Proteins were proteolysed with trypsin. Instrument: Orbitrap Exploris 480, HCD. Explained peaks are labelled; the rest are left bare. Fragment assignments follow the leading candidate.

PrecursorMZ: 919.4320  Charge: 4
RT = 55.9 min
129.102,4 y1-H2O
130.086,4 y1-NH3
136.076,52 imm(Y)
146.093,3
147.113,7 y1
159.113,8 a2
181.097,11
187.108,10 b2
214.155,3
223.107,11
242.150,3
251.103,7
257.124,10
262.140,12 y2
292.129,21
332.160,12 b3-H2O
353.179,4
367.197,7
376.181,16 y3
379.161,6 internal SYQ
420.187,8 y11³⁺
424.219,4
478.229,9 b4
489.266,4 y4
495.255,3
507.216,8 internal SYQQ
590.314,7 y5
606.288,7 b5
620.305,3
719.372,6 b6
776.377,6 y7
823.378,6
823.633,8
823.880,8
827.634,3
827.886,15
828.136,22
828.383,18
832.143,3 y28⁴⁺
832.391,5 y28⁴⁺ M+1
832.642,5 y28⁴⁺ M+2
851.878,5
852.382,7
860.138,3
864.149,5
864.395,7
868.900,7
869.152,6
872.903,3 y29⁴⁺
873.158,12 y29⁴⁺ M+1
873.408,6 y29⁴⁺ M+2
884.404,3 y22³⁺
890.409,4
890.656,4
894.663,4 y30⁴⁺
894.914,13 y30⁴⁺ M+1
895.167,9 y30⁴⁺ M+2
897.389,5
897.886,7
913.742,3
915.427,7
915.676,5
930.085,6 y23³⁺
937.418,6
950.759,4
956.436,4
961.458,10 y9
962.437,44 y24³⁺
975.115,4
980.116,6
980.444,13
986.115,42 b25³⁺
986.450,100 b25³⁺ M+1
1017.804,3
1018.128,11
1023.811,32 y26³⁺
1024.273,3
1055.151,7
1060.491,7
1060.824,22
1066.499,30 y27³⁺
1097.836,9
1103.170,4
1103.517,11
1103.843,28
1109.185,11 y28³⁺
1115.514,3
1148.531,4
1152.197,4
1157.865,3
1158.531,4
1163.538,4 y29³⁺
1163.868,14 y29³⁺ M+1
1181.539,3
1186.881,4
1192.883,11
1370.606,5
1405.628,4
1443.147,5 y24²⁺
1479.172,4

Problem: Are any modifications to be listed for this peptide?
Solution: Yes - carbamidomethylation on C18 and carbamidomethylation on C21.

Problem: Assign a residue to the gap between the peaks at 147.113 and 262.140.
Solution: The peaks are 115.027 apart, matching aspartate (D) with residue mass 115.027.

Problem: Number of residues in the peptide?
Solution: A total of 31 residues.

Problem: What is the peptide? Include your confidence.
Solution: VSYQQIAPHMTRQFQSRC[Carbamidomethyl]PTC[Carbamidomethyl]HGQGETINDK
P(correct): 0.99